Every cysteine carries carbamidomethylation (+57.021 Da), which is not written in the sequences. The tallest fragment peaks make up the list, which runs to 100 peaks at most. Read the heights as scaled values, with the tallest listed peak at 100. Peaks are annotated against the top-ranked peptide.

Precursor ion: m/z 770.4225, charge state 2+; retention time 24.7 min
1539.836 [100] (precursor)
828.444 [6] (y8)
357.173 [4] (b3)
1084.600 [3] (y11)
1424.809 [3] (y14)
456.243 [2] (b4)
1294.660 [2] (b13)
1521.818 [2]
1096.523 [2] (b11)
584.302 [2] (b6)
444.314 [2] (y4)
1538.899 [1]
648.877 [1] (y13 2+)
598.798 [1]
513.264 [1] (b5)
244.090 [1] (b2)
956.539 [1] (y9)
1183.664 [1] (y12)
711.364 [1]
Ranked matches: {"DQLVGAKPGDDVVVK": 0.99}
Modified residues: none
Formula: C67H114N18O23
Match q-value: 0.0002
Organism: Caulobacter vibrioides
Precursor neutral mass: 1538.830 Da
Stretches of unproven order: P8-D11, V14-K15

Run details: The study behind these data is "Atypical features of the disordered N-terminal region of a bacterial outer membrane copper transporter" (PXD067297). The sample is from Caulobacter vibrioides NA1000. Sample conditions: strain: NA1000; medium: PYE. Proteolytic enzyme: trypsin. What were the spectra measured on? timsTOF Pro.